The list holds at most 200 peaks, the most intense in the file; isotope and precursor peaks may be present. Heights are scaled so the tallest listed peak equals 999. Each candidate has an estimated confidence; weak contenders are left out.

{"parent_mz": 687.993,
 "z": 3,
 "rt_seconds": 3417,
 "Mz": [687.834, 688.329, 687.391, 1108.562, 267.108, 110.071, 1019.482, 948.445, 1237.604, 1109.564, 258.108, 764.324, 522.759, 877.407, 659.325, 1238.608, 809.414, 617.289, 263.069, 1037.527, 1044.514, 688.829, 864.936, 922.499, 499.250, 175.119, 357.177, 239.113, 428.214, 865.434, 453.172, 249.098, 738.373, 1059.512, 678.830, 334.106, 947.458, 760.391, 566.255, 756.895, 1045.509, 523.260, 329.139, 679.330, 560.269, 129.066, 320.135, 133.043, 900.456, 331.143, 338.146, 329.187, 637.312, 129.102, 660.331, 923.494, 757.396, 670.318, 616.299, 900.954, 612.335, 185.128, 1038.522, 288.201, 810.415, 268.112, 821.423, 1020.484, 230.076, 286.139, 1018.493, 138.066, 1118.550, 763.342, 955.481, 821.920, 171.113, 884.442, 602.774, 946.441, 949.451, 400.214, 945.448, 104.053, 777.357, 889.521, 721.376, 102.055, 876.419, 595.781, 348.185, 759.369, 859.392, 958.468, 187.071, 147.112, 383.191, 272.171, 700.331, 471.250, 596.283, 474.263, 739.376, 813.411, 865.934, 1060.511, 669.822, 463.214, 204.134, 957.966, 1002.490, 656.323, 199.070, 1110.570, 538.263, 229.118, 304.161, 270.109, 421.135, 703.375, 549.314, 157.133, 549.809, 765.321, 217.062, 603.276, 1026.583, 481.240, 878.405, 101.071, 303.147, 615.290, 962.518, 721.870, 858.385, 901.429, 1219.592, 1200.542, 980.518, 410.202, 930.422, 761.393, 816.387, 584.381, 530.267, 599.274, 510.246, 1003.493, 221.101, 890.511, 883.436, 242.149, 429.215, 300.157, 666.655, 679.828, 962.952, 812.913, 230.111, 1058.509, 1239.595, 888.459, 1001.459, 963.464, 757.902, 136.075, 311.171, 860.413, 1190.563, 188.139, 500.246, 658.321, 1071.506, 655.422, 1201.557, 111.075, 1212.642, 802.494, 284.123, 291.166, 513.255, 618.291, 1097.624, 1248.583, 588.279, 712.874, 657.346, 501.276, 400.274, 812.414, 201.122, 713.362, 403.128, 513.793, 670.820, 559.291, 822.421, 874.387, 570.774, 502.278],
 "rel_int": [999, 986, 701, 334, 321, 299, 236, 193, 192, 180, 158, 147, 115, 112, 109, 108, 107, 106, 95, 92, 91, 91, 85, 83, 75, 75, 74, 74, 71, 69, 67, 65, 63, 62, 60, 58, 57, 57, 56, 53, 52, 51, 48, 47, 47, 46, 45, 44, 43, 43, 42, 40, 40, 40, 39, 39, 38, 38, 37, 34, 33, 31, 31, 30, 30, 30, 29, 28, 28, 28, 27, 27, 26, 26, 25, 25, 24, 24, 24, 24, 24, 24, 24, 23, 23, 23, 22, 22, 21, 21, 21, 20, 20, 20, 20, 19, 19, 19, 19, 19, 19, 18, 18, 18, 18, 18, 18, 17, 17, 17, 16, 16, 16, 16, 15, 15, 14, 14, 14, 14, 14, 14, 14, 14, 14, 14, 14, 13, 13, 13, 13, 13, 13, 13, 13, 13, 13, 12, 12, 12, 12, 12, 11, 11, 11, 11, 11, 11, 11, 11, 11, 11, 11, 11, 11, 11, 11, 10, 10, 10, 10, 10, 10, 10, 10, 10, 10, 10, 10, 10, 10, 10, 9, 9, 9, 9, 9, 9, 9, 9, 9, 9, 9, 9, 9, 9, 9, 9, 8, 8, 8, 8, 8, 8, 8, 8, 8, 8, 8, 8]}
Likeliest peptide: M[Oxidation]DASEAQTDAHSFAALKPR
ID confidence: very high
Mods: oxidation on M1
Molecular formula: C86H136N26O31S
Intensity explained: 13%
Cleavages seen: 16 of 18
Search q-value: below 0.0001
Order taken from the database: A15-K17
Assignments: imm(Q) at 101.071 | imm(E) at 102.055 | imm(M) at 104.053 | imm(H) at 110.071 | imm(H) isotope at 111.075 | y1 at 175.119 | b2-CH4SO at 199.070 | b2 at 263.069 | b3-CH4SO at 270.109 | y2 at 272.171 | b3 at 334.106 | b4-H2O at 403.128 | b4 at 421.135 | y9++ at 513.793 | y10++ at 549.314 | y5 at 584.381 | y6 at 655.422 | y12++ at 657.346 | precursor-CH4SO+++ at 666.655 | y13-NH3++ at 712.874 | y13++ at 721.376 | y14++ at 756.895 | y14++ isotope at 757.396 | y14++ 2nd isotope at 757.902 | y7 at 802.494 | y15-H2O++ at 812.414 | y15-NH3++ at 812.913 | y15-NH3++ isotope at 813.411 | y15++ at 821.423 | y15++ isotope at 821.920 | y15++ 2nd isotope at 822.421 | y16++ at 864.936 | y16++ isotope at 865.434 | y16++ 2nd isotope at 865.934 | y8 at 889.521 | y17++ at 900.456 | y17++ isotope at 900.954 | y18++ at 957.966 | y18++ isotope at 958.468 | y9 at 1026.583 | y10 at 1097.624 | y11 at 1212.642

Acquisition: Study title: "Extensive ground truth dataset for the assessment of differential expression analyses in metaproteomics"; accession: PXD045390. The protease used was trypsin. Which instrument and fragmentation? Orbitrap Exploris 480 and HCD.